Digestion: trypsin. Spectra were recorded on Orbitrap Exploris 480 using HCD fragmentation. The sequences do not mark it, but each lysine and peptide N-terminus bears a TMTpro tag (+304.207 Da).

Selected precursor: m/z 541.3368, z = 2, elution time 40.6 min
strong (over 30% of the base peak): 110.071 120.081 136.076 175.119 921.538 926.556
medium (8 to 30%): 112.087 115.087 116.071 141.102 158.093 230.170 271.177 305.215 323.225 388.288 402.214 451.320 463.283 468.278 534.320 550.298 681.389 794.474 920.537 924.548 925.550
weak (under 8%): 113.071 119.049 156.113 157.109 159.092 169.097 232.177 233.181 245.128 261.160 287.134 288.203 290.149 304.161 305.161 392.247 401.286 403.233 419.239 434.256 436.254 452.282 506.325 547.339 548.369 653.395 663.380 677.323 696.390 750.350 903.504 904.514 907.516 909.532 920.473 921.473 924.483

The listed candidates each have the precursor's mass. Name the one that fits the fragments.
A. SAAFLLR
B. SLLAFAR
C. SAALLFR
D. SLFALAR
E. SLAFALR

A, that is, SAAFLLR. b and y ions matched to peaks: 8 for A, 2 for B, 4 for C, 2 for D and 4 for E.

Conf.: confident
Annotated peaks: 175.119 y1, 288.203 y2, 401.286 y3, 392.247 b1, 463.283 b2, 534.320 b3, 681.389 b4, 794.474 b5, 157.109 y1-18, 158.093 y1-17, 271.177 y2-17, 663.380 b4-18, 506.325 a3, 653.395 a4, 290.149 int AAF, 403.233 int AAFL, 112.087 immonium R-17, 120.081 immonium F, 305.215 tag ion